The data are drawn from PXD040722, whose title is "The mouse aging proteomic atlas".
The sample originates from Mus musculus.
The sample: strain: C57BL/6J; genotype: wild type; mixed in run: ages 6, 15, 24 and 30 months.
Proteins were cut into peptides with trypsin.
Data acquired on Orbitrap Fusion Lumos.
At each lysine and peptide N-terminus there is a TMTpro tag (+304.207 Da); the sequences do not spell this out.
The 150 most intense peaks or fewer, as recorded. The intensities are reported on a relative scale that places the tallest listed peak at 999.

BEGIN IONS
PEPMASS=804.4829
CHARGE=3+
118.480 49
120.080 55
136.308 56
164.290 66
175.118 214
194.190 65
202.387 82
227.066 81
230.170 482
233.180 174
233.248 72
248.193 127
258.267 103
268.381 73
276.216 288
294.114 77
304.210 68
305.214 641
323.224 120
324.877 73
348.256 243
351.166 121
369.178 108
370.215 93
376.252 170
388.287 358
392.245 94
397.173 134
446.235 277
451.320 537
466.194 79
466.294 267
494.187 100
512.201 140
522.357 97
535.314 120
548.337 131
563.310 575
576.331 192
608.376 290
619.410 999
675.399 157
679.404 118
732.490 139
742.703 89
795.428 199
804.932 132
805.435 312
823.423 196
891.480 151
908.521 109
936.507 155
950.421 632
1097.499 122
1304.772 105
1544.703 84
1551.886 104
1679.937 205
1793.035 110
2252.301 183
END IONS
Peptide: AAEVESVKEQLPAK
Confidence in the match: firm
Formula: C89[13C]21H186N20[15N]6O32 | Share of listed intensity explained: 35% | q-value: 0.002 | Species: Mus musculus | Measured neutral mass: 2410.427 Da | Residues whose order the peaks leave open: A2-E3, E5-S6, V7-E9
Peak labels:
451.320: y(1)+
522.357: y(2)+
619.410: y(3)+
732.490: y(4)+
679.404: y(13)+++
376.252: b(1)+
576.331: b(3)+
675.399: b(4)+
891.480: b(6)+
1551.886: b(9)+
1679.937: b(10)+
1793.035: b(11)+
348.256: a(1)+
548.337: a(3)+
305.214: cleaved tag